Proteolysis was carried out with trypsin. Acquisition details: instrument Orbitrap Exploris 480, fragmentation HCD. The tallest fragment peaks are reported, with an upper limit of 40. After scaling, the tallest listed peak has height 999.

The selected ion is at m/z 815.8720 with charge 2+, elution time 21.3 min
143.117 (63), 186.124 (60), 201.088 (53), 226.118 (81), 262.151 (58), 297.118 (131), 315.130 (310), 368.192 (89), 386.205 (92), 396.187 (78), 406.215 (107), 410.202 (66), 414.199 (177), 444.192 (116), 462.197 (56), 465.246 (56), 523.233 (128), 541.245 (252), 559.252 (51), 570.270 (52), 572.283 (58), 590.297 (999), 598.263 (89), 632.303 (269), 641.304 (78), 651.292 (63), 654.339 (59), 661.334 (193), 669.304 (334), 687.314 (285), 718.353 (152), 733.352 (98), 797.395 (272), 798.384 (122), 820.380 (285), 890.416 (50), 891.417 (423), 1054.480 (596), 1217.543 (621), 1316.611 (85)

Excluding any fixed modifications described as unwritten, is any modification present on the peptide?
The answer is no.

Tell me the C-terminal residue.
Arginine (R)

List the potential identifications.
{"EANVYYASTPSGESR": "99%"}

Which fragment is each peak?
201.088 b2 | 262.151 y2 | 297.118 b3-18 | 315.130 b3 | 386.205 a4 | 396.187 b4-18 | 414.199 b4 | 559.252 b5-18 | 632.303 y6 | 733.352 y7 | 820.380 y8 | 891.417 y9 | 1054.480 y10 | 1217.543 y11 | 1316.611 y12